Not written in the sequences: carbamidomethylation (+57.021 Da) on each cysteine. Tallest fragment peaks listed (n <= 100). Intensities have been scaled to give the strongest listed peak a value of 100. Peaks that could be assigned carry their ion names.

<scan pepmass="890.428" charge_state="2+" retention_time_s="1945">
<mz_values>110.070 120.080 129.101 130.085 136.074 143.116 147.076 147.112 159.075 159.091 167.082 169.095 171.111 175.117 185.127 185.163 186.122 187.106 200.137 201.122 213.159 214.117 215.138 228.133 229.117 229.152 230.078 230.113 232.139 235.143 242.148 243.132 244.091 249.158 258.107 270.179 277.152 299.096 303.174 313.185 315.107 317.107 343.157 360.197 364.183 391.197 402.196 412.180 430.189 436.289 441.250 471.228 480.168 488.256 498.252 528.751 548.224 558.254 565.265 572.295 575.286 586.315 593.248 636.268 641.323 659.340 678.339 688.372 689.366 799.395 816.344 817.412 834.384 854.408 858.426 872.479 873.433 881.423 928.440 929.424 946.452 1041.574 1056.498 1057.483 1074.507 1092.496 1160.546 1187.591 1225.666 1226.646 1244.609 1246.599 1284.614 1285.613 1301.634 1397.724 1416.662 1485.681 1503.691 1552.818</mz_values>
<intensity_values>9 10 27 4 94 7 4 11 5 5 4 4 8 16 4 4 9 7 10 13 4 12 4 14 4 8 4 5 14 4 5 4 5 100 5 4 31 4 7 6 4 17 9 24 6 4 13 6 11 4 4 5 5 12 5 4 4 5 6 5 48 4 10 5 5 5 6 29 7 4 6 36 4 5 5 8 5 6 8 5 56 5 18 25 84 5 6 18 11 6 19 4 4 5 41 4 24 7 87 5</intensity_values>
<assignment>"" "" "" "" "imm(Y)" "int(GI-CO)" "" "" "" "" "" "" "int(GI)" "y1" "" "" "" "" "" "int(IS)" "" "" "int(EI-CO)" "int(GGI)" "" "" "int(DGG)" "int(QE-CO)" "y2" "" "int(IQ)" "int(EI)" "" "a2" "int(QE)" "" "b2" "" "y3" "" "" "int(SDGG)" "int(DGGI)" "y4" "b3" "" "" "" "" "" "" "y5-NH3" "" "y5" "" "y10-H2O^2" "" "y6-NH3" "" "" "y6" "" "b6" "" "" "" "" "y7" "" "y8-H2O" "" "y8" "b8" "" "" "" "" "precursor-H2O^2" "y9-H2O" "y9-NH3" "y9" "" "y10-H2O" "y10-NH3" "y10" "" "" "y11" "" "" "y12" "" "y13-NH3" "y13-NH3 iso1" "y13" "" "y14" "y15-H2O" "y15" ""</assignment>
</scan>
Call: YISDGGIQEEISQGAGR (very high, 99%)
Formula: C74H118N22O29
Share of listed intensity explained: 73%
Cleavages seen: 15 of 16
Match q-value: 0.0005
Order not shown by the fragments: Y1-I2

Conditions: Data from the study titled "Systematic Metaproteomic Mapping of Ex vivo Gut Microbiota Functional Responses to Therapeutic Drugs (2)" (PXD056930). Conditions of this sample: organism: human gut metagenome; material: feces (ex vivo cultured gut microbiota). The proteins had been digested by trypsin. The spectra come from Orbitrap Exploris 480, and fragmentation was by HCD.